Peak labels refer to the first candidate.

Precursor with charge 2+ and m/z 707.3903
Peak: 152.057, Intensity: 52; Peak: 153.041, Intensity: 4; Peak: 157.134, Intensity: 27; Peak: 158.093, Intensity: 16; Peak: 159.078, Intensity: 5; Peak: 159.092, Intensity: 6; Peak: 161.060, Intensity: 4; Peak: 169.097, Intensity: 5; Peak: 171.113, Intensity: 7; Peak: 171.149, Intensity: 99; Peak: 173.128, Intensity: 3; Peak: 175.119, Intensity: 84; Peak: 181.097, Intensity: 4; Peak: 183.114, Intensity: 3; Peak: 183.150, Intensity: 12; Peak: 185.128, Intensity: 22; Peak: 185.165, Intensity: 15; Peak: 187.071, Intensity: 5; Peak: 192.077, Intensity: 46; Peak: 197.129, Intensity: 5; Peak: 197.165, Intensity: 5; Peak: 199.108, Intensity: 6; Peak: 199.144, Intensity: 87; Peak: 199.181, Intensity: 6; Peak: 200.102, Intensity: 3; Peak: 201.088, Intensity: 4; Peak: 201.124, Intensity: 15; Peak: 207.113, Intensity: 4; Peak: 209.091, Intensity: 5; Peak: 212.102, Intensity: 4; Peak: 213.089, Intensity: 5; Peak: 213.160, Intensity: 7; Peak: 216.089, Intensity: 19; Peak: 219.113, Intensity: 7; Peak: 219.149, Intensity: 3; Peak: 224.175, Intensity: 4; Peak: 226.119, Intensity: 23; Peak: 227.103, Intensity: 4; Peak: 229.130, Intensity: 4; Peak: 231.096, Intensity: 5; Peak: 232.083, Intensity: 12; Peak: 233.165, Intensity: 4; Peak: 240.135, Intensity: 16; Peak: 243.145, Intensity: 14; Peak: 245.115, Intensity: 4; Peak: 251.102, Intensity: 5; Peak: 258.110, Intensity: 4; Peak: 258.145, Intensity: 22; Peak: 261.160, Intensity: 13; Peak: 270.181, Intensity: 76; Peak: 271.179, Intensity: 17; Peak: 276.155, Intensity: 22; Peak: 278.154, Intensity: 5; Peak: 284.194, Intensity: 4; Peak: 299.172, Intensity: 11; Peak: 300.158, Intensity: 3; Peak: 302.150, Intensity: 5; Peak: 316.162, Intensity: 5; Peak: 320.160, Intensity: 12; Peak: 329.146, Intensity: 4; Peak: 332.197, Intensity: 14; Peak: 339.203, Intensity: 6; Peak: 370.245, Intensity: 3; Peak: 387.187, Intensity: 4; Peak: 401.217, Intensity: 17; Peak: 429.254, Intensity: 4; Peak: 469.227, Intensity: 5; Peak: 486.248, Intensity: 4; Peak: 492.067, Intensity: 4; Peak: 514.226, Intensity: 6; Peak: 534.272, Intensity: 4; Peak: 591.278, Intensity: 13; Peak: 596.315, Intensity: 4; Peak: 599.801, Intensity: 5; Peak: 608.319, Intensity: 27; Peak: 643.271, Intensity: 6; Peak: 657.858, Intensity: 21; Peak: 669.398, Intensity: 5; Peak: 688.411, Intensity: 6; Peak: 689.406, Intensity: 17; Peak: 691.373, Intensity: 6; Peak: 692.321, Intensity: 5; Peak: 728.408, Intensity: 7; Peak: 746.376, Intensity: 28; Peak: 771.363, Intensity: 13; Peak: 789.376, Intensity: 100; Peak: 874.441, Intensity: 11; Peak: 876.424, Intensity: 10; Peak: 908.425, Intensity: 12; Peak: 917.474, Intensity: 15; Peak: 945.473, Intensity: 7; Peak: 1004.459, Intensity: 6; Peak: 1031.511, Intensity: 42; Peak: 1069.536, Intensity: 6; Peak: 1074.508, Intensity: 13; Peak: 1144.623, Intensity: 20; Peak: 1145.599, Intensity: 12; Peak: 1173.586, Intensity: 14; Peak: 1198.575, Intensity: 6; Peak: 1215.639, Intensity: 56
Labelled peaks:
y6	789.376
a2	171.149
b2	199.144
b3	270.181
y10	1215.639
y8	1031.511
int(AL-CO)	157.134
y10++	608.319
int(AL)	185.128
y2	276.155
y2-H2O	258.145
y11++	657.858
y7	917.474
int(NK)	243.145
y6-H2O	771.363
y4	591.278
int(ALN)	299.172
int(VA)	171.113
int(PTWEE)	643.271
int(PT)	199.108
Imm-W	159.092
int(PTWE)	514.226
y5	692.321
y10-NH3++	599.801
y3-H2O	387.187
int(PT-H2O)	181.097
int(VAL)	284.194
Peptide call: VVALNKPTWEEK
Certainty: 0.99
PTMs: none
Molecular formula: C65H104N16O19
Error: -0.2 ppm
Intensity explained: 49%
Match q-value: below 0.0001
From protein: NDP-polyphosphate phosphotransferase 2 (ppk2, Q5LU04)
Protein's organism: Ruegeria pomeroyi
Measured neutral mass: 1412.766 Da

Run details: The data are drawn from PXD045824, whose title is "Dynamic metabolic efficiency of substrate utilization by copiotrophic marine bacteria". Species listed for the study: Alteromonas macleodii and Ruegeria pomeroyi DSS-3. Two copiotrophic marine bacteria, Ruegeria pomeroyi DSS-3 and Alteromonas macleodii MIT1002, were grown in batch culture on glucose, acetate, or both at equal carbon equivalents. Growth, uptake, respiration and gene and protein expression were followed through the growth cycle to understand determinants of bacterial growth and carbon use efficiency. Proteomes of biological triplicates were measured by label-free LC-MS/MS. Recorded for this sample: strain: DSS-3; material: cells; medium: glucose + acetate. Protease used: trypsin. Source instrument: Orbitrap Fusion.